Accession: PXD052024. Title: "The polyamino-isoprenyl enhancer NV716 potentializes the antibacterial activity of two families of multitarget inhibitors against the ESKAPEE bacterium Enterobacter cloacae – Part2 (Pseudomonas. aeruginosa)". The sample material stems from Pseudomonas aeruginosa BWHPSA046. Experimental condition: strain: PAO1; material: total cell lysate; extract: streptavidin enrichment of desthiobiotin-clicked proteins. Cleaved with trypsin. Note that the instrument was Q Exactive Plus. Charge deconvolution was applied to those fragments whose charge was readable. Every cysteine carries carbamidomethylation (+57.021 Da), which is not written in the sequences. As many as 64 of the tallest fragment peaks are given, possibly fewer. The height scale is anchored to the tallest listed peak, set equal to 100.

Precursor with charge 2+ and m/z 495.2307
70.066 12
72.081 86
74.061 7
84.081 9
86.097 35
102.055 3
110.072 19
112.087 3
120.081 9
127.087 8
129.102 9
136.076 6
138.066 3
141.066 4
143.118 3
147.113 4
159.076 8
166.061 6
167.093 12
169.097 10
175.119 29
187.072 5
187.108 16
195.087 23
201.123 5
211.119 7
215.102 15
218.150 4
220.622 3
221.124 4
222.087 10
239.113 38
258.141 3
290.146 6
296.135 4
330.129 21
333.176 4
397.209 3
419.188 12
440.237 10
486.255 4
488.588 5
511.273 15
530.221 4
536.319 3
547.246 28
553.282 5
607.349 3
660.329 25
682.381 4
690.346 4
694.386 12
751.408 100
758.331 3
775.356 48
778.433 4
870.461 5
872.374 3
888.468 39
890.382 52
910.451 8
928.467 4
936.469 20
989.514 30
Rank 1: VDDLQEDR, 99%
PTMs: none
Formula: C39H64N12O18
Calculated monoisotopic mass: 988.4462 Da
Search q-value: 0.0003
Neutral mass: 988.447 Da
Order taken from the database: none
Ions assigned: [(72.081, "V immonium"), (86.097, "L/I immonium"), (102.055, "E immonium"), (112.087, "R-NH3 immonium"), (175.119, "y1"), (187.108, "a2"), (215.102, "b2"), (290.146, "y2"), (330.129, "b3"), (419.188, "y3"), (530.221, "y4-NH3"), (547.246, "y4"), (660.329, "y5"), (758.331, "y6-NH3"), (775.356, "y6"), (872.374, "y7-H2O"), (890.382, "y7")]